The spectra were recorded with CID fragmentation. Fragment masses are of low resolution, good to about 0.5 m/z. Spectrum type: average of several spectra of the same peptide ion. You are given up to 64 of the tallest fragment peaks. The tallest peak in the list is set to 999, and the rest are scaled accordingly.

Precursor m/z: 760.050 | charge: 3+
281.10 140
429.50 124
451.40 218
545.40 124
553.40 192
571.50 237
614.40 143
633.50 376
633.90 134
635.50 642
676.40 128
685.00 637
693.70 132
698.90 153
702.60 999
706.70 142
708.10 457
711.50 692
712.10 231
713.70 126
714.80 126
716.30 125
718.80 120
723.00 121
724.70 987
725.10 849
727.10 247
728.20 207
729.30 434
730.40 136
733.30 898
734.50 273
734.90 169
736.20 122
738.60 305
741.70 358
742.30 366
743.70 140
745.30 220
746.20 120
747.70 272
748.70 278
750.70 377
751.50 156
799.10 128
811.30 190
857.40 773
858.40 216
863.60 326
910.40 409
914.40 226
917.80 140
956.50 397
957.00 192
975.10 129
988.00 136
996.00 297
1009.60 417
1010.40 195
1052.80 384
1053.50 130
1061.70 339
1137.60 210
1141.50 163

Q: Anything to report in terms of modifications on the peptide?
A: No modifications to list.

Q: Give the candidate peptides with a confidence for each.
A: GVPIGEEEVVQGNIQDYYIR (99%)

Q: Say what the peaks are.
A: 451.40 (y3) | 614.40 (y4) | 729.30 (y5) | 857.40 (y6) | 1141.50 (y9) | 571.50 (y9^2+) | 635.50 (y10^2+) | 685.00 (y11^2+) | 799.10 (y13^2+) | 863.60 (y14^2+) | 956.50 (y16^2+) | 1061.70 (y18^2+) | 553.40 (b6) | 811.30 (b8) | 910.40 (b9) | 1009.60 (b10) | 1137.60 (b11) | 711.50 (b14^2+) | 914.40 (b17^2+) | 996.00 (b18^2+) | 1052.80 (b19^2+) | 702.60 (b14-H2O^2+) | 730.40 (y5 isotope) | 858.40 (y6 isotope) | 1010.40 (b10 isotope)

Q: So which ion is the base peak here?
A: m/z 702.60 represents b14-H2O^2+, namely the first 14 residues (GVPIGEEEVVQGNI), charge 2+ after loss of water.

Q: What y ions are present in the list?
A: y3, y4, y5, y6, y9, y10, y11, y13, y14, y16 and y18.